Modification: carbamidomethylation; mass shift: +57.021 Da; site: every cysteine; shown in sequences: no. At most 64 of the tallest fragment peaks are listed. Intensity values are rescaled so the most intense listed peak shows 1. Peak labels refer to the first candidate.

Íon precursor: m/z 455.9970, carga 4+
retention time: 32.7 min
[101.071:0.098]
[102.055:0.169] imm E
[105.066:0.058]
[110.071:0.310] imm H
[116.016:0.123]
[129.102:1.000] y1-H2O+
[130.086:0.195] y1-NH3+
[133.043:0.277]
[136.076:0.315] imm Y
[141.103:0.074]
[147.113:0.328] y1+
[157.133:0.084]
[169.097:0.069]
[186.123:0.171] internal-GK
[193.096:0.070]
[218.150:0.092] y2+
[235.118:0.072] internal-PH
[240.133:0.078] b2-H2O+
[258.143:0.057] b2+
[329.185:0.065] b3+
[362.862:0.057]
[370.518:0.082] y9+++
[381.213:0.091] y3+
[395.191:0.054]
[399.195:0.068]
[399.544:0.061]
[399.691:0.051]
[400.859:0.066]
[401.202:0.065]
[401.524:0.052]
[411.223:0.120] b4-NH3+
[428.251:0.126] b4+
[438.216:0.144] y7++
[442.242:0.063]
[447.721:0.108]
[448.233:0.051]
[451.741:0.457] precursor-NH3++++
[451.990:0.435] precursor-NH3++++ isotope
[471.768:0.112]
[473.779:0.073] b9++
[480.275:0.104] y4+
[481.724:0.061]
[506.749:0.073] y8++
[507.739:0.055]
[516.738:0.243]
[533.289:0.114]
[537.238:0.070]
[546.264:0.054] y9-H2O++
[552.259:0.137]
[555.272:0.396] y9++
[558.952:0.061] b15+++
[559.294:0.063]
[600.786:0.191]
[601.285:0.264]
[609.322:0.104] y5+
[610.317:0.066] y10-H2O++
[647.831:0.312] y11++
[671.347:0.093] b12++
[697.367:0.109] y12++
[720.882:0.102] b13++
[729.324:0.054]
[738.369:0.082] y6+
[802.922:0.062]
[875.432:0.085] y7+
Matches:
#1 KEAVVGKPHHEEVYAK	99%
Formula: C82H129N23O24; Monoisotopic mass: 1819.9581 Da; Share of listed intensity explained: 67%; Cleavages seen: 13 of 15; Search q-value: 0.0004; Precursor neutral mass: 1819.959 Da; Cleavage: one end was not made by the enzyme; Residues the ladder does not order: K1-E2, G6-K7

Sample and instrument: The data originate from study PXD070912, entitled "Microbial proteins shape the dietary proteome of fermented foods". Conditions of this sample: material: tempeh; extract: SDS lysate, S-Trap tryptic peptides. For digestion, trypsin was used. Run on Orbitrap Exploris 480, fragmented with HCD.